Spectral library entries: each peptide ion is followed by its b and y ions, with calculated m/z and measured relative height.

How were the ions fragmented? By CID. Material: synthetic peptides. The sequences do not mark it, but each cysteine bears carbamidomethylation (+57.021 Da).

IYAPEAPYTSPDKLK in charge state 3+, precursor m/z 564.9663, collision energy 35
277.155 (500) <b(2)> / 348.192 (233) <b(3)> / 673.354 (1000) <y(12)++> / 790.404 (400) <y(14)++>

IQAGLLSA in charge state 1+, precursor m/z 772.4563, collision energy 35
242.150 (60) <b(2)> / 290.171 (10) <y(3)> / 313.187 (10) <b(3)> / 370.208 (70) <b(4)> / 460.277 (30) <y(5)> / 483.293 (400) <b(5)> /
531.314 (290) <y(6)> / 596.377 (1000) <b(6)> / 659.372 (50) <y(7)> / 683.409 (340) <b(7)>

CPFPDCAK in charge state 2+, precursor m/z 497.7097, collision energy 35
218.150 (20) <y(2)> / 258.091 (110) <b(2)> / 295.634 (90) <y(5)++> / 369.168 (430) <y(6)++> / 378.181 (180) <y(3)> / 405.159 (440) <b(3)> /
417.694 (150) <y(7)++> / 493.208 (20) <y(4)> / 590.260 (1000) <y(5)> / 617.239 (90) <b(5)> / 737.329 (430) <y(6)> / 777.269 (10) <b(6)> /
834.381 (50) <y(7)> / 848.307 (50) <b(7)>

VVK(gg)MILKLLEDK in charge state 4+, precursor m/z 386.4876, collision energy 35
131.574 (20) <y(2)++> / 147.113 (110) <y(1)> / 199.144 (270) <b(2)> / 221.145 (30) <b(3)++> / 249.153 (20) <y(6)+++> / 252.637 (150) <y(4)++> /
262.140 (320) <y(2)> / 286.665 (80) <b(4)++> / 309.179 (570) <y(5)++> / 324.543 (100) <y(8)+++> / 343.207 (80) <b(5)++> / 347.228 (570) <b(8)+++> /
368.223 (290) <y(9)+++> / 373.226 (1000) <y(6)++> / 391.182 (140) <y(3)> / 399.749 (30) <b(6)++> / 427.937 (120) <b(10)+++> / 429.768 (860) <y(7)++> /
441.282 (50) <b(3)> / 448.935 (580) <y(10)+++> / 463.796 (540) <b(7)++> / 466.279 (70) <b(11)+++> / 481.958 (810) <y(11)+++> / 504.266 (710) <y(4)> /
520.338 (280) <b(8)++> / 572.322 (80) <b(4)> / 576.880 (20) <b(9)++> / 617.350 (250) <y(5)> / 641.402 (30) <b(10)++> / 685.407 (50) <b(5)>

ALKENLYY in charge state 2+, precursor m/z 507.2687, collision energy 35
182.081 (430) <y(1)> / 185.128 (60) <b(2)> / 313.223 (20) <b(3)> / 345.145 (330) <y(2)> / 416.732 (300) <b(7)++> / 442.266 (20) <b(4)> /
458.229 (20) <y(3)> / 471.750 (10) <y(7)++> / 556.309 (30) <b(5)> / 572.271 (10) <y(4)> / 669.393 (470) <b(6)> / 701.314 (40) <y(5)> /
829.409 (280) <y(6)> / 832.456 (1000) <b(7)>

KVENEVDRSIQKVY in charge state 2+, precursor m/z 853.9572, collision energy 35
357.213 (10) <b(3)> / 409.245 (30) <y(3)> / 537.303 (10) <y(4)> / 585.809 (20) <b(10)++> / 600.299 (10) <b(5)> / 650.387 (130) <y(5)> /
699.367 (50) <b(6)> / 713.886 (470) <b(12)++> / 737.419 (10) <y(6)> / 740.376 (60) <y(12)++> / 763.420 (1000) <b(13)++> / 789.910 (30) <y(13)++> /
814.394 (120) <b(7)> / 893.520 (120) <y(7)> / 970.495 (20) <b(8)> / 1008.547 (20) <y(8)> / 1107.616 (30) <y(9)> / 1170.611 (100) <b(10)> /
1298.670 (90) <b(11)> / 1350.701 (30) <y(11)>

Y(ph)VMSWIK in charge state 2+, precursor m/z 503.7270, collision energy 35
147.113 (40) <y(1)> / 260.197 (90) <y(2)> / 343.105 (420) <b(2)> / 446.276 (110) <y(3)> / 474.146 (220) <b(3)> / 533.308 (490) <y(4)> /
561.178 (50) <b(4)> / 664.349 (1000) <y(5)> / 747.257 (70) <b(5)> / 763.417 (20) <y(6)> / 860.341 (320) <b(6)>

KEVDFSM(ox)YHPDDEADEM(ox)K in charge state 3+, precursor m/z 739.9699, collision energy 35
294.148 (107) <y(2)> / 357.213 (36) <b(3)> / 423.191 (107) <y(3)> / 472.240 (179) <b(4)> / 533.206 (214) <y(9)++> / 538.218 (36) <y(4)> /
577.253 (179) <b(9)++> / 601.735 (107) <y(10)++> / 609.255 (71) <y(5)> / 619.309 (71) <b(5)> / 683.293 (179) <b(11)++> / 706.341 (71) <b(6)> /
756.784 (36) <y(12)++> / 800.301 (179) <y(13)++> / 805.327 (107) <b(13)++> / 840.846 (36) <b(14)++> / 853.324 (143) <y(7)> / 873.835 (286) <y(14)++> /
898.359 (500) <b(15)++> / 931.348 (428) <y(15)++> / 962.881 (500) <b(16)++> / 968.351 (36) <y(8)> / 980.882 (786) <y(16)++> / 1016.439 (107) <b(8)> /
1036.398 (357) <b(17)++> / 1045.404 (1000) <y(17)++> / 1065.404 (607) <y(9)> / 1153.498 (179) <b(9)>

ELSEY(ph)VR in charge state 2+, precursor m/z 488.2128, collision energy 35
175.119 (80) <y(1)> / 243.134 (70) <b(2)> / 274.187 (160) <y(2)> / 323.633 (20) <y(4)++> / 330.166 (40) <b(3)> / 367.149 (1000) <y(5)++> /
423.691 (30) <y(6)++> / 459.209 (10) <b(4)> / 517.217 (360) <y(3)> / 646.260 (150) <y(4)> / 733.292 (270) <y(5)>

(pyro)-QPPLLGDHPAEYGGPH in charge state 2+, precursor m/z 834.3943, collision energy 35
253.130 (60) <y(2)> / 306.145 (100) <b(3)> / 310.151 (70) <y(3)> / 367.172 (130) <y(4)> / 419.229 (290) <b(4)> / 482.717 (70) <y(9)++> /
530.236 (400) <y(5)> / 532.313 (190) <b(5)> / 540.231 (10) <y(10)++> / 568.741 (90) <y(11)++> / 589.334 (60) <b(6)> / 625.283 (280) <y(12)++> /
651.312 (10) <b(12)++> / 659.278 (120) <y(6)> / 679.822 (10) <b(13)++> / 681.826 (20) <y(13)++> / 704.361 (30) <b(7)> / 708.333 (10) <b(14)++> /
730.315 (430) <y(7)> / 778.878 (40) <y(15)++> / 827.368 (530) <y(8)> / 841.420 (150) <b(8)> / 938.473 (30) <b(9)> / 964.427 (460) <y(9)> /
1009.510 (110) <b(10)> / 1079.454 (150) <y(10)> / 1136.476 (1000) <y(11)> / 1138.553 (390) <b(11)> / 1249.560 (130) <y(12)> / 1301.616 (170) <b(12)> /
1358.638 (100) <b(13)> / 1362.644 (10) <y(13)> / 1415.659 (220) <b(14)> / 1459.696 (30) <y(14)> / 1512.712 (20) <b(15)>

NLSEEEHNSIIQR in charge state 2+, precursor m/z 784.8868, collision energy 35
228.134 (20) <b(2)> / 303.178 (70) <y(2)> / 315.166 (20) <b(3)> / 416.262 (250) <y(3)> / 434.243 (40) <y(7)++> / 444.209 (20) <b(4)> /
529.346 (110) <y(4)> / 563.286 (70) <y(9)++> / 573.251 (40) <b(5)> / 616.378 (270) <y(5)> / 627.807 (100) <y(10)++> / 671.323 (1000) <y(11)++> /
702.294 (60) <b(6)> / 727.865 (190) <y(12)++> / 730.421 (510) <y(6)> / 839.353 (210) <b(7)> / 867.480 (570) <y(7)> / 953.396 (150) <b(8)> /
996.522 (340) <y(8)> / 1040.428 (90) <b(9)> / 1125.565 (250) <y(9)> / 1153.512 (150) <b(10)> / 1254.607 (110) <y(10)> / 1266.596 (110) <b(11)> /
1341.639 (230) <y(11)> / 1394.655 (80) <b(12)>

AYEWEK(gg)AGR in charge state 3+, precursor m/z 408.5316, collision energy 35
175.119 (30) <y(1)> / 232.140 (160) <y(2)> / 235.108 (270) <b(2)> / 273.161 (290) <y(4)++> / 303.178 (280) <y(3)> / 337.683 (70) <y(5)++> /
364.150 (90) <b(3)> / 430.722 (370) <y(6)++> / 461.209 (120) <b(6)++> / 495.244 (1000) <y(7)++> / 496.727 (60) <b(7)++> / 545.315 (50) <y(4)> /
550.230 (40) <b(4)> / 576.775 (310) <y(8)++> / 674.358 (20) <y(5)> / 679.272 (70) <b(5)>

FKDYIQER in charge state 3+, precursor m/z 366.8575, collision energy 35
175.119 (55) <y(1)> / 216.614 (109) <y(3)++> / 273.156 (36) <y(4)++> / 304.162 (236) <y(2)> / 334.176 (218) <b(5)++> / 354.687 (36) <y(5)++> /
398.205 (127) <b(6)++> / 412.201 (18) <y(6)++> / 432.220 (1000) <y(3)> / 462.727 (36) <b(7)++> / 476.248 (91) <y(7)++> / 545.304 (36) <y(4)> /
554.261 (182) <b(4)> / 667.345 (73) <b(5)>

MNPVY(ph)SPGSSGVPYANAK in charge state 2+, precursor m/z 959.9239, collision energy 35
332.193 (10) <y(3)> / 403.230 (20) <y(4)> / 442.212 (20) <b(4)> / 663.346 (430) <y(6)> / 685.242 (130) <b(5)> / 762.414 (10) <y(7)> /
772.274 (110) <b(6)> / 819.436 (60) <y(8)> / 837.382 (1000) <y(16)++> / 894.404 (20) <y(17)++> / 906.468 (40) <y(9)> / 926.348 (20) <b(8)> /
993.500 (30) <y(10)> / 1013.380 (20) <b(9)> / 1050.521 (20) <y(11)> / 1100.412 (20) <b(10)> / 1147.574 (260) <y(12)> / 1234.606 (260) <y(13)> /
1256.502 (250) <b(12)> / 1477.636 (90) <y(14)> / 1516.618 (20) <b(14)> / 1587.655 (10) <b(15)>